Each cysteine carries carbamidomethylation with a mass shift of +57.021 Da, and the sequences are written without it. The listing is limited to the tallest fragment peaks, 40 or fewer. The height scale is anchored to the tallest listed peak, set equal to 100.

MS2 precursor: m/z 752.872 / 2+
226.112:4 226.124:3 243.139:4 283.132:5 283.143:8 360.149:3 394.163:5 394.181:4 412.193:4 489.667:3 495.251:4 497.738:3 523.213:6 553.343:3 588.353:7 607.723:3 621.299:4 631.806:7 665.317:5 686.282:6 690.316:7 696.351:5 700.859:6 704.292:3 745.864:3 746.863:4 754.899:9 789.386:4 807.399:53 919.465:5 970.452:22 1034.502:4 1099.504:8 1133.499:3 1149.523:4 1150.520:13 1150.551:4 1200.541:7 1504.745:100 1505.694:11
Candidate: NKLN[Deamidated]DAEMVLSNR
Match probability: 0.70
Other contenders: something else, 0.30
Measured neutral mass: 1503.729 Da
Assignments: 1504.75 precursor, 631.81 y11++, 588.35 y5, 919.47 y8, 1034.50 y9, 1149.52 y10

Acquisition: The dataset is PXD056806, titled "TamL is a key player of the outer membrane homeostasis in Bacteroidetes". Origin (species): Flavobacterium johnsoniae. Sample conditions: medium: CYE medium. The enzyme used for digestion was trypsin. Analysis was carried out on timsTOF Pro.